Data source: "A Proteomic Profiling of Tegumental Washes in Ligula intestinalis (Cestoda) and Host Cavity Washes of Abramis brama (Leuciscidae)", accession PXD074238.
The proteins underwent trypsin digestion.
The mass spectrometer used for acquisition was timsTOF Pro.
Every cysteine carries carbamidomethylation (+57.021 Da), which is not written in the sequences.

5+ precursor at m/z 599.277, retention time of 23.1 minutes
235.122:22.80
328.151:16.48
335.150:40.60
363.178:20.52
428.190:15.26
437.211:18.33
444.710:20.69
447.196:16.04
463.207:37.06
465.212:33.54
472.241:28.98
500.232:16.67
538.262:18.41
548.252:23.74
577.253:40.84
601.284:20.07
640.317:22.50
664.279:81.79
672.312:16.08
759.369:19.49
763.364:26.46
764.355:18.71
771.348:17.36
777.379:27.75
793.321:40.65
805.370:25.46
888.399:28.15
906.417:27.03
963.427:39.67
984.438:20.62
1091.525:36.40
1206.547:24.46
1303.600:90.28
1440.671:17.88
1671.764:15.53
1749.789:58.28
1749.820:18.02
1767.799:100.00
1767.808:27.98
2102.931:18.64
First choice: SMTPHQHASFTPETHPDKGLESNQCR
Estimated probability: 99%
Modifications: only the fixed ones
Elemental formula: C124H190N40O43S2
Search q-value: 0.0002
Measured neutral mass: 2991.349 Da
Stretches of unproven order: S1-A8, S9-T11, P12-E13, C25-R26
Assignments:
* 328.151 = int. TPE
* 335.150 = y2+
* 363.178 = int. PHQ
* 444.710 = y7-H2O++
* 463.207 = y3+
* 500.232 = int. PHQH
* 577.253 = y4+
* 664.279 = y5+
* 771.348 = y13++
* 793.321 = y6+
* 888.399 = y7-H2O+
* 906.417 = y7+
* 963.427 = y8+
* 1091.525 = y9+
* 1206.547 = y10+
* 1303.600 = y11+
* 1440.671 = y12+
* 1749.789 = y15-H2O+
* 1767.808 = y15+
* 2102.931 = y18+